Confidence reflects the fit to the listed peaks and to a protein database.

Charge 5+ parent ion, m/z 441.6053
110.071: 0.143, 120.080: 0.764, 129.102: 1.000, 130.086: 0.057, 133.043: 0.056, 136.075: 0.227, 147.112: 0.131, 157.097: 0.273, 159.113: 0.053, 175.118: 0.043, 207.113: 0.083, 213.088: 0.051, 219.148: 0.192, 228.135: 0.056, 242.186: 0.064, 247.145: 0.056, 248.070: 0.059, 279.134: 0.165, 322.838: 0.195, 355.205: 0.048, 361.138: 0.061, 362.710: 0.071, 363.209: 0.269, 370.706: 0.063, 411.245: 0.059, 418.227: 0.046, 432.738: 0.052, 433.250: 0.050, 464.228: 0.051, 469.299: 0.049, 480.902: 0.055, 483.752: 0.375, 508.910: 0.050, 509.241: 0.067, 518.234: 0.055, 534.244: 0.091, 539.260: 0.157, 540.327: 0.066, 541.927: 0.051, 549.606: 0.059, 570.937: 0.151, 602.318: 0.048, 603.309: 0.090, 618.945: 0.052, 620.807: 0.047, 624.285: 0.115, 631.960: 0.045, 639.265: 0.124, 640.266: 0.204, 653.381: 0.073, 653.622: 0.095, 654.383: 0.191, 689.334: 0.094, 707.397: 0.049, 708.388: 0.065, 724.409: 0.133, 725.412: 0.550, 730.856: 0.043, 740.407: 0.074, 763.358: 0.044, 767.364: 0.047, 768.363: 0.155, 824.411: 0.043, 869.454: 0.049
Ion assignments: 147.112 -> y1, 464.228 -> y7^2+, 620.807 -> y10^2+, 689.334 -> y11^2+, 508.910 -> y12^3+, 541.927 -> y13^3+, 570.937 -> y14^3+, 624.285 -> y15^3+, 247.145 -> b2, 129.102 -> y1-18, 130.086 -> y1-17, 219.148 -> a2, 110.071 -> imm H, 120.080 -> imm F, 133.043 -> imm C(cam), 136.075 -> imm Y, 509.241 -> y12^3+ M+1
Candidate sequences:
1. VFSC(cam)SVM(ox)HEALHNHYTQK, 95%
Modifications: carbamidomethylation on C4 and oxidation on M7
Formula: C95H142N28O29S2
Bonds covered: 9 of 17
Neutral mass: 2202.990 Da
Peptide ends: one end was not made by the enzyme

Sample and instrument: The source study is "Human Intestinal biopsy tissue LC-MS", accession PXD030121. The sample was sourced from Homo sapiens. Recorded for this sample: material: colon biopsy tissue; clinical group: severe ulcerative colitis; treatment: none (no infliximab history). Digestion of the proteins employed trypsin. Fragmentation by HCD; spectra measured on Orbitrap Exploris 480.